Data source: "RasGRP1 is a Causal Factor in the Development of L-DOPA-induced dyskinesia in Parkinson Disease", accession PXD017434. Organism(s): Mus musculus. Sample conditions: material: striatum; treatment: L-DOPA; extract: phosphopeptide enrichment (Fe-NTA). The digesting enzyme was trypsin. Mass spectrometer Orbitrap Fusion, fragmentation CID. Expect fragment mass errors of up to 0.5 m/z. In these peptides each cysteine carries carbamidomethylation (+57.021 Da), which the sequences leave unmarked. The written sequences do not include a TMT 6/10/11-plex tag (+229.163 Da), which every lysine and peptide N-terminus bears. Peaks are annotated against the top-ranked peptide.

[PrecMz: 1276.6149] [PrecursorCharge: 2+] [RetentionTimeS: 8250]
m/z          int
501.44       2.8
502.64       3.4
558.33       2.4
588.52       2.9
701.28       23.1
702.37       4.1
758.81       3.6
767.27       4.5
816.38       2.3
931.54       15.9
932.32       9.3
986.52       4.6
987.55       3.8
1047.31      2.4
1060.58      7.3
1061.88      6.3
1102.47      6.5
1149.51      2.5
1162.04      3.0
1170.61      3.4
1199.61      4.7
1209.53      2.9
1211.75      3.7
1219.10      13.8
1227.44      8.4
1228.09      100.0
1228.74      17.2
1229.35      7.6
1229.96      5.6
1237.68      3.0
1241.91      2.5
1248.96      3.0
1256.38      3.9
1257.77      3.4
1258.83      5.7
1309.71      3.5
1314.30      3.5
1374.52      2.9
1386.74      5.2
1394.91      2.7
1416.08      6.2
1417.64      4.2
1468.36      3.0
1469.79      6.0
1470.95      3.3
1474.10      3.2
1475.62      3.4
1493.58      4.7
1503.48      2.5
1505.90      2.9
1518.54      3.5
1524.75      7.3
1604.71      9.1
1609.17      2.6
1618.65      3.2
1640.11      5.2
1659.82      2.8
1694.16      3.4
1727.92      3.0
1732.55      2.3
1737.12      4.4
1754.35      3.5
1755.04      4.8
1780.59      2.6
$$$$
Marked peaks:
501.44	b3
588.52	b4
816.38	b6
931.54	b7
986.52	y7-H3PO4
1060.58	b8
1199.61	y8
1228.09	precursor-H3PO4 2+
1228.74	a10
1394.91	y11-H3PO4
1604.71	y12-NH3
Putative peptide: ASLSPMDEPVPDSES[+79.9663]PVEK
P(correct): 0.85
Competing matches: ASLSPMDEPVPDS[+79.9663]ESPVEK (0.15)
These differ only in where the modification sits.
Mods: phosphorylation on S15
Calculated monoisotopic mass: 2551.2170 Da
Error: -0.7 ppm
Explained intensity: 41%
From protein: Microtubule-associated protein 1B (Map1b, P14873)
Position in protein: 1370-1388
Organism: Mus musculus
Precursor neutral mass: 2551.215 Da
Order not fixed by the main ion series: A1-L3, P5-M6, P9-P11, D12-K19